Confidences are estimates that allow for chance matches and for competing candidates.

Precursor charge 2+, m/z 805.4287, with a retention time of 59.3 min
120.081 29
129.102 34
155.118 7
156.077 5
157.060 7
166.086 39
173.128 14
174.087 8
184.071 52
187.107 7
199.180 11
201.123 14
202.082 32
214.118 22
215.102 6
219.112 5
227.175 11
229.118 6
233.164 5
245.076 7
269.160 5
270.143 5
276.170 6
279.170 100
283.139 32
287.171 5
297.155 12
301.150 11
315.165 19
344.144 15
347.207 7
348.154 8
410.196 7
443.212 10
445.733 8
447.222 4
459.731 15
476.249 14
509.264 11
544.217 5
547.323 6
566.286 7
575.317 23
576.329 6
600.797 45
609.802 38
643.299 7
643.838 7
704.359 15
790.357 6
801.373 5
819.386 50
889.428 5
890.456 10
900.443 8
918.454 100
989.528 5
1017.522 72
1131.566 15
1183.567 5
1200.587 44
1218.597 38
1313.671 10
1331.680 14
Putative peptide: KFAEVEDVVNSILF, high
Mods: none
Calculated monoisotopic mass: 1608.8399 Da
Precursor mass error: +1.8 ppm
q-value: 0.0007
Order not shown by the fragments: K1-F2
Labelled peaks: 279.17 y_2, 918.45 b_8, 1017.52 b_9, 184.07 int NS-H2O, 819.39 b_7, 600.80 b_11-H2O++, 1200.59 b_11-H2O, 166.09 y_1, 609.80 b_11++, 1218.60 b_11, 202.08 int NS, 283.14 int VNS-H2O, 120.08 F immonium, 575.32 b_5, 214.12 int VN, 315.17 int NSI, 344.14 int VED, 459.73 b_8++, 704.36 b_6, 1131.57 b_10, 476.25 b_4, 1331.68 b_12, 173.13 int SI-CO, 201.12 int SI, 297.16 int NSI-H2O, 199.18 int IL-CO, 301.15 int VNS, 509.26 b_9++, 227.18 int IL, 890.46 a_8, 443.21 int VEDV, 1313.67 b_12-H2O, 900.44 b_8-H2O, 348.15 int FAE, 174.09 int NS-CO, 410.20 b_7++, 187.11 int DV-CO, 566.29 b_10++, 245.08 int ED, 347.21 b_3, 547.32 a_5, 229.12 int EV, 215.10 int DV, 276.17 b_2, 801.37 b_7-H2O, 219.11 int FA, 989.53 a_9, 447.22 int FAEV

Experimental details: Conditions of this sample: material: lung. Protease for the digest: trypsin. Fragmented by HCD.